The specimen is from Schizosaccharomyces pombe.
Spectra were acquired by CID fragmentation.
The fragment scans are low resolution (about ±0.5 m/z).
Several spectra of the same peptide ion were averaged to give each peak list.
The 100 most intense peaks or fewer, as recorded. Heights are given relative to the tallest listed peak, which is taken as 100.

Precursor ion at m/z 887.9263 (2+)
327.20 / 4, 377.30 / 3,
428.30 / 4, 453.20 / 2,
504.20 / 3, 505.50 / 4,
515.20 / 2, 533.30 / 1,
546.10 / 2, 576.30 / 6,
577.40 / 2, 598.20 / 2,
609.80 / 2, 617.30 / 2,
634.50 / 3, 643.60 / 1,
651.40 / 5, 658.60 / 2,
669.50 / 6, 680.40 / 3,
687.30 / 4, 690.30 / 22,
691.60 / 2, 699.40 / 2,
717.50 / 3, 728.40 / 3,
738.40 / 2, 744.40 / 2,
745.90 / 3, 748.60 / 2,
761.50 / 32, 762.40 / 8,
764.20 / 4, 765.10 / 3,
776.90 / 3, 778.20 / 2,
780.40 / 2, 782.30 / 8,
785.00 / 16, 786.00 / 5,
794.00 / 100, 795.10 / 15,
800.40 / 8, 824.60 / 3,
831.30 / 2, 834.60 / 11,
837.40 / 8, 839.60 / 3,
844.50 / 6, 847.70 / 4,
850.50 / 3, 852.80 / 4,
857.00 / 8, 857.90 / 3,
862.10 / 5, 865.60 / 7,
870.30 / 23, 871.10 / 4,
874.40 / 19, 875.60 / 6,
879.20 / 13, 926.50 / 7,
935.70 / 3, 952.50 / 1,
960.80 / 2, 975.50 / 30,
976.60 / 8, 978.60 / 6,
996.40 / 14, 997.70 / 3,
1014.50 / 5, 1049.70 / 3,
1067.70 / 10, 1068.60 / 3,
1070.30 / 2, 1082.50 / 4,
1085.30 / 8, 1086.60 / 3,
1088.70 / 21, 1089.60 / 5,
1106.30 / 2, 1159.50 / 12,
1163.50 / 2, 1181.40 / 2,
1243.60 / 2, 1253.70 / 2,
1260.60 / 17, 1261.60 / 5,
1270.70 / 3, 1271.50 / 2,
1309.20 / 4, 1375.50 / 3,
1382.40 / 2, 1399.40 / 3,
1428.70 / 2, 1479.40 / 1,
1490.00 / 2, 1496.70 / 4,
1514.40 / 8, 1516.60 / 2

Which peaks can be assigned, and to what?
576.30 is y5, 690.30 is y6, 761.50 is y7, 874.40 is y8, 975.50 is y9, 1088.70 is y10, 1159.50 is y11, 1260.60 is y12, 794.00 is y15++, 837.40 is y16++, 515.20 is b5, 687.30 is b7, 800.40 is b8, 1014.50 is b10, 1270.70 is b13, 744.40 is y7-NH3, 785.00 is y15-H2O++, 598.20 is b6-H2O, 782.30 is b8-H2O, 996.40 is b10-H2O, 1067.70 is b11-H2O, 1253.70 is b13-NH3, 1496.70 is b15-H2O, 879.20 is precursor-H2O++, 577.40 is y5 13C, 762.40 is y7 13C, 875.60 is y8 13C, 976.60 is y9 13C, 1089.60 is y10 13C, 1261.60 is y12 13C, 1271.50 is b13 13C

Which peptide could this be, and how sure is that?
TSPNDTALTLANAEDNK
Confidence: 0.99
Next best: none in contention

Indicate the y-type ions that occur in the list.
y5, y6, y7, y8, y9, y10, y11, y12, y15 and y16.

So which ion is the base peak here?
m/z 794.00 is identified as y15++, representing the last 15 residues (PNDTALTLANAEDNK), charge 2+.